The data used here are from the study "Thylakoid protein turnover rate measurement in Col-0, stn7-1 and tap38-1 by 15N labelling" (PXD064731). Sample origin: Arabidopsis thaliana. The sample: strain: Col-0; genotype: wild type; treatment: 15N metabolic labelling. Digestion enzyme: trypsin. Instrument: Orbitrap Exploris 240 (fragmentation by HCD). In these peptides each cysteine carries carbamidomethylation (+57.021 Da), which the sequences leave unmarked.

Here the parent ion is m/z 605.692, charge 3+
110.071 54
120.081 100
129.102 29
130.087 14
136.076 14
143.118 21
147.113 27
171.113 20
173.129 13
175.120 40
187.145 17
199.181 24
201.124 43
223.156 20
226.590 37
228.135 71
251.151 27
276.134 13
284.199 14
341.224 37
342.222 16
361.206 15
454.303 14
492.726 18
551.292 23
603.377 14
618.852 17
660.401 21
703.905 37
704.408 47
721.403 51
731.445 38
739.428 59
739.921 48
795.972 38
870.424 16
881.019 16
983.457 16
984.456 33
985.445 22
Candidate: LNLIFQQQVAGPIVFK (90%)
Elemental formula: C87H139N21O21 | Calculated mass: 1814.0454 Da | Bond coverage: 7 of 15 | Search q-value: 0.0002 | Neutral mass: 1814.054 Da
Peak labels: 120.081 imm F; 129.102 y1-H2O; 130.087 y1-NH3; 147.113 y1; 228.135 b2; 341.224 b3; 454.303 b4; 603.377 y5; 660.401 y6; 731.445 y7